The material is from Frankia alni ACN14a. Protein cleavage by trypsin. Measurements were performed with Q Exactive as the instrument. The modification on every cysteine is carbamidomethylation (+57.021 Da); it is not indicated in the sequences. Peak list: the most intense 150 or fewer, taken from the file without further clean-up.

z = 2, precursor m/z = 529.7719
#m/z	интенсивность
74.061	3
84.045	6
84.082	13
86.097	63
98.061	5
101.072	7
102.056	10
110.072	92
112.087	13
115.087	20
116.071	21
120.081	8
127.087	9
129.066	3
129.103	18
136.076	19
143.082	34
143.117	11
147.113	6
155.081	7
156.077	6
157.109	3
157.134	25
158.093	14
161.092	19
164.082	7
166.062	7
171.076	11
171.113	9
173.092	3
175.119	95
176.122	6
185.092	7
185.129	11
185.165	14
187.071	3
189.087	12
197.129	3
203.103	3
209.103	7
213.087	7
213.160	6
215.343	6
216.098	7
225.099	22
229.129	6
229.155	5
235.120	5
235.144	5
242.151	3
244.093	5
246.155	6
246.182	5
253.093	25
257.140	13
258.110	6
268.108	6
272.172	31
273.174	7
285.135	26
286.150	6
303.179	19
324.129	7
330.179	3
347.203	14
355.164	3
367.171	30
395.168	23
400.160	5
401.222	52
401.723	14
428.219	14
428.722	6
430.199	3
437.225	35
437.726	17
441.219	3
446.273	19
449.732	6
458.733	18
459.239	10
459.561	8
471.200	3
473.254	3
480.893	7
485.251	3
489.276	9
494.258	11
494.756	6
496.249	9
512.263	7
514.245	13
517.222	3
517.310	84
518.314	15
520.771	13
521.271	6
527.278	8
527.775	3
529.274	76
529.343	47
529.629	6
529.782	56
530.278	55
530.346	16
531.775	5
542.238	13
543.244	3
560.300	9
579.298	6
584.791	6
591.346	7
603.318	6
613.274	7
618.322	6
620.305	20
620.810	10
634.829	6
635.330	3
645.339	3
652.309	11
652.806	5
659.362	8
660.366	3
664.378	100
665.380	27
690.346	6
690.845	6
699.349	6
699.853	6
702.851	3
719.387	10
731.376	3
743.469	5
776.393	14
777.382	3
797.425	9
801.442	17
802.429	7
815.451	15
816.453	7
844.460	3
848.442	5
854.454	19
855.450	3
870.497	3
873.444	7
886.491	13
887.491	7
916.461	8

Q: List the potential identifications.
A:
1. AADHFAVTAR | high, 99%

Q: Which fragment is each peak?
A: 664.378 is y6; 175.119 is y1; 110.072 is H immonium; 517.310 is y5; 401.222 is y7^2; 143.082 is b2; 367.171 is a4; 665.380 is y6 13C; 285.135 is HF internal; 253.093 is DH internal; 395.168 is b4; 225.099 is DH-28 internal; 115.087 is a2; 446.273 is y4; 458.733 is y8^2; 801.442 is y7; 518.314 is y5 13C; 158.093 is y1-17; 347.203 is y3; 401.723 is y7^2 13C; 257.140 is HF-28 internal; 520.771 is precursor-18^2; 542.238 is b5; 112.087 is R-17 immonium; 514.245 is a5; 494.258 is y9^2; 143.117 is AV-28 internal; 459.239 is y8^2 13C; 171.113 is AV internal; 120.081 is F immonium; 916.461 is y8; 613.274 is b6; 155.081 is TA-18 internal; 324.129 is ADH internal; 449.732 is y8-18^2; 521.271 is precursor-18^2 13C; 229.129 is y2-17; 246.155 is y2; 176.122 is y1 13C; 494.756 is y9^2 13C; 258.110 is b3; 400.160 is DHF internal; 485.251 is y9-18^2; 187.071 is AD internal; 157.109 is y1-18; 330.179 is y3-17; 173.092 is TA internal; 543.244 is b5 13C; 471.200 is ADHF internal; 74.061 is T immonium

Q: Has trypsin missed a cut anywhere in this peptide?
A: None present.

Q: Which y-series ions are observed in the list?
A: y1, y2, y3, y4, y5, y6, y7, y8 and y9.

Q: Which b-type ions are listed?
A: b2, b3, b4, b5 and b6.